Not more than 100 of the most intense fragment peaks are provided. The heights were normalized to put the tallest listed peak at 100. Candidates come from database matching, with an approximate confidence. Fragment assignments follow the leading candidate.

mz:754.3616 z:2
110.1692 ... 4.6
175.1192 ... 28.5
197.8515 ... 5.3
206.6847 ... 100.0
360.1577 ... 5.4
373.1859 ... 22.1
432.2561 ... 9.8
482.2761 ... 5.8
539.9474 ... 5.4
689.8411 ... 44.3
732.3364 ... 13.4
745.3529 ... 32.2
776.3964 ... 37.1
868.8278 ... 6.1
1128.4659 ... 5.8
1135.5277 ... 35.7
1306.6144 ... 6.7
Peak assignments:
* 175.1192 = y1 +R
* 432.2561 = y4 +SVA
* 776.3964 = y8
* 1135.5277 = y11 +PFD
* 689.8411 = y13²⁺ +SR
* 373.1859 = b3 +ESR
* 732.3364 = b6 +PFD
* 745.3529 = precursor-H2O²⁺
* 360.1577 = internal PFD
Candidate: ESRPFDAGSESVAR
How sure: 0.90
Chemical formula: C62H98N20O24
Calculated mass: 1506.7063 Da
Explained intensity: 62%
Cleavages seen: 5 of 13
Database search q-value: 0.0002
Protein: CRISPR system Cmr subunit Cmr3 (cmr3, Q8U1S7)
Taxon: Pyrococcus furiosus
Order taken from the database: S2-R3, P4-D6, A7-E10, S11-A13

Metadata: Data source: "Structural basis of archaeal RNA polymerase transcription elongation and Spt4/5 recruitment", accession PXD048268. Source species: Pyrococcus furiosus. The sample: strain: HisOnly; material: His-tag affinity eluate from cell lysate; genotype: plasmid expressing 6xHis-tag only; treatment: pulldown bait: His-tag only (control); time: 12 hours growth; medium: half-strength SME with yeast extract, peptone, pyruvate; setting: 95 °C, anaerobic. The proteins underwent trypsin digestion. MS instrument: Q Exactive HF.